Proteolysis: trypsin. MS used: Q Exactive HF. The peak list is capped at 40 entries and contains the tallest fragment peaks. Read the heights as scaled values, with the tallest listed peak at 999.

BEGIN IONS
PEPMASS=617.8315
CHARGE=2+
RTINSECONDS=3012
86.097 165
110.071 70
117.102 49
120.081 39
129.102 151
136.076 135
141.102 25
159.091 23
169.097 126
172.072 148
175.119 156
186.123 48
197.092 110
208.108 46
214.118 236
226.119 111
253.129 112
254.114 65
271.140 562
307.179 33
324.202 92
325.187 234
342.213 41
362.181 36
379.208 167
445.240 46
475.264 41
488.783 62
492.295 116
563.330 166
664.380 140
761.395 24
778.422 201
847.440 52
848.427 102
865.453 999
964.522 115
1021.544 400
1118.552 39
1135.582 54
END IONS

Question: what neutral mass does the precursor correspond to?
A neutral mass of 1233.648 Da follows from (m/z − 1.00728) × 2.

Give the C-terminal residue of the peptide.
R (arginine).

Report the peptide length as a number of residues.
It contains 12 residues.

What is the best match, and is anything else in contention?
VNGVSNTALGFR
P(correct): 0.99

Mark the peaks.
* 175.119 = y1
* 379.208 = y3
* 492.295 = y4
* 563.330 = y5
* 664.380 = y6
* 778.422 = y7
* 865.453 = y8
* 964.522 = y9
* 1021.544 = y10
* 1135.582 = y11
* 214.118 = b2
* 271.140 = b3
* 362.181 = y3-NH3
* 475.264 = y4-NH3
* 761.395 = y7-NH3
* 847.440 = y8-H2O
* 848.427 = y8-NH3
* 1118.552 = y11-NH3
* 197.092 = b2-NH3
* 253.129 = b3-H2O
* 254.114 = b3-NH3
* 186.123 = a2
* 172.072 = internal NG
* 86.097 = imm L/I
* 120.081 = imm F

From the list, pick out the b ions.
b2 and b3.

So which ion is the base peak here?
Ion y8 is the peak at m/z 865.453: the last 8 residues (SNTALGFR), charge 1+.

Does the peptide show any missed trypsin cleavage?
There are none.